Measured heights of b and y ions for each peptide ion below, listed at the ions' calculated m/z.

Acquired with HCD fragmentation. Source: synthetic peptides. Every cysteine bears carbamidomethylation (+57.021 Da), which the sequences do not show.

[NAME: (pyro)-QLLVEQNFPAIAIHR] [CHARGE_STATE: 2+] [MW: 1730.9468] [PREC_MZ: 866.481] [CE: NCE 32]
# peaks
175.119  14% y1
312.178  20% y2
338.207  42% b3
389.240  4% y7^2
425.262  12% y3
437.276  34% b4
462.774  1% y8^2
496.299  29% y4
566.318  11% b5
583.825  2% y10^2
609.383  8% y5
648.346  2% y11^2
680.420  7% y6
694.377  2% b6
697.881  1% y12^2
777.473  100% y7
808.420  8% b7
924.541  26% y8
955.488  13% b8
1038.584  33% y9
1166.643  21% y10
1295.686  28% y11
1394.754  3% y12

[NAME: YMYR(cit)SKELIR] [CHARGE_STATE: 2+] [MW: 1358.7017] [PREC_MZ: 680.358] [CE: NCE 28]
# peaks
175.119  20% y1
295.111  51% b2
373.232  6% y6^2
401.287  5% y3
458.174  8% b3
530.330  7% y4
533.306  64% y8^2
598.826  25% y9^2
658.425  8% y5
745.457  100% y6
902.542  17% y7
1065.605  33% y8

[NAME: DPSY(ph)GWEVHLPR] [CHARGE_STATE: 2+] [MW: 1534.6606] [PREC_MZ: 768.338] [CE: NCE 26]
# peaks
175.119  2% y1
213.087  2% b2
272.172  23% y2
300.119  1% b3
385.256  9% y3
497.267  1% y8^2
522.315  12% y4
543.149  2% b4
600.170  2% b5
618.782  4% y9^2
621.383  7% y5
662.298  18% y10^2
710.824  100% y11^2
786.249  5% b6
915.292  4% b7
936.505  4% y7
993.526  17% y8
1014.360  4% b8
1151.419  5% b9
1236.556  6% y9
1264.503  9% b10
1323.588  4% y10

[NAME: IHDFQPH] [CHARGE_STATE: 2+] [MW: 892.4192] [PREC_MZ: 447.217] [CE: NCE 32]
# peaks
156.077  41% y1
251.150  38% b2
253.130  93% y2
366.177  10% b3
381.188  2% y3
390.675  100% y6^2
513.246  3% b4
641.304  5% b5
643.283  29% y5
780.342  5% y6

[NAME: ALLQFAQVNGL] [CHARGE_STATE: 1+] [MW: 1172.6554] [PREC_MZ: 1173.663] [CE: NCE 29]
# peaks
185.128  21% b2
189.123  3% y2
298.213  24% b3
303.166  19% y3
402.235  11% y4
426.271  56% b4
530.293  35% y5
573.340  72% b5
601.330  22% y6
644.377  100% b6
748.399  15% y7
772.435  84% b7
871.504  87% b8
876.457  9% y8
985.547  11% b9
989.541  4% y9
1042.568  15% b10

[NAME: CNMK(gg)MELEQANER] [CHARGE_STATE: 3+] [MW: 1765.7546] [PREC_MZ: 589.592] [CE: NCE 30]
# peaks
175.119  14% y1
275.081  29% b2
304.162  8% y2
309.154  3% y5^2
373.675  2% y6^2
390.154  2% b5^2
406.121  16% b3
418.204  24% y3
430.217  3% y7^2
454.675  6% b6^2
489.242  63% y4
511.217  4% b7^2
575.738  3% b8^2
617.300  100% y5
648.259  11% b4
681.328  7% y10^2
746.343  85% y6
746.848  3% y11^2
779.300  8% b5
859.427  33% y7
908.342  17% b6
988.469  16% y8
1021.426  5% b7
1119.510  11% y9

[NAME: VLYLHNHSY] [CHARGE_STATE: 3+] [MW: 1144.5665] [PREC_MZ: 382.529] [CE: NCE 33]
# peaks
182.081  85% y1
213.160  19% b2
269.113  66% y2
329.141  65% y5^2
385.683  52% y6^2
406.172  80% y3
467.214  33% y7^2
520.215  78% y4
523.756  11% y8^2
657.274  100% y5
770.358  72% y6
933.421  20% y7

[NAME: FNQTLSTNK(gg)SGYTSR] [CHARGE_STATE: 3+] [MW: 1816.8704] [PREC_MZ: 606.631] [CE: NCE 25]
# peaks
175.119  7% y1
262.119  40% b2
262.151  6% y2
363.199  22% y3
390.177  9% b3
456.730  24% y7^2
491.225  7% b4
513.752  22% y8^2
526.262  19% y4
564.276  21% y9^2
574.788  10% b9^2
583.283  74% y5
604.309  13% b5
607.792  55% y10^2
618.304  6% b10^2
664.334  46% y11^2
670.315  100% y6
714.857  61% y12^2
778.887  53% y13^2
835.908  25% y14^2
912.453  14% y7
1026.496  10% y8
1214.576  14% y10

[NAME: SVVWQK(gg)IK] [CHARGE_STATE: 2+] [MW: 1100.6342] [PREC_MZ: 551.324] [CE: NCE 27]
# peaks
147.113  16% y1
187.108  70% b2
260.197  6% y2
286.176  15% b3
408.740  14% y5^2
458.274  55% y6^2
472.255  5% b4
502.335  21% y3
507.808  6% y7^2
630.393  38% y4
816.473  100% y5
915.541  74% y6